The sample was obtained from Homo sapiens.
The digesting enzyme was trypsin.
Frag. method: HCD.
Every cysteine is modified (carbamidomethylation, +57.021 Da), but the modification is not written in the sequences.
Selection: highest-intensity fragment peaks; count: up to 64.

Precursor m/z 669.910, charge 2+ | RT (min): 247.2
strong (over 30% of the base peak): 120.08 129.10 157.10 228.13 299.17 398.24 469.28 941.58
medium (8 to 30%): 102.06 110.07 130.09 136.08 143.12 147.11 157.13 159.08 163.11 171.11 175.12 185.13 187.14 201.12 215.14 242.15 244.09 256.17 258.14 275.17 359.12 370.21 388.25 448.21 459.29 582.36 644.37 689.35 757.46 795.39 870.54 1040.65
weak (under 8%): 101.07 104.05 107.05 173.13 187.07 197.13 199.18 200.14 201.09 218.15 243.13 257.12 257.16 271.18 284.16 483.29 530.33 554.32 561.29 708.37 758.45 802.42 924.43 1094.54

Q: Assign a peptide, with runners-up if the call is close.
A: [+43.0058]-LAAVALINAAIQK
Posterior probability: 0.99
Alternatives: -

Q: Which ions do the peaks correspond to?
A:
101.07 imm(Q)
129.10 a1
130.09 y1-NH3
143.12 int AV-CO
147.11 y1
157.10 b1
157.13 int AL-CO
171.11 int AV
185.13 int AL
200.14 a2
228.13 b2
242.15 int IQ
256.17 int AAI
257.12 int NAA
257.16 y2-H2O
258.14 y2-NH3
271.18 a3
275.17 y2
299.17 b3
370.21 int INAA
388.25 y3
398.24 b4
459.29 y4
469.28 b5
530.33 y5
582.36 b6
644.37 y6
757.46 y7
870.54 y8
941.58 y9
1040.65 y10

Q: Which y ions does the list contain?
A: y1, y2, y3, y4, y5, y6, y7, y8, y9 and y10.

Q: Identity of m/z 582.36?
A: The ion b6 gives the peak at m/z 582.36; it corresponds to the first 6 residues (LAAVAL), charge 1+.

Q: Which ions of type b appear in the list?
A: b1, b2, b3, b4, b5 and b6.

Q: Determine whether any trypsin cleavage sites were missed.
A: Missed cleavages: none.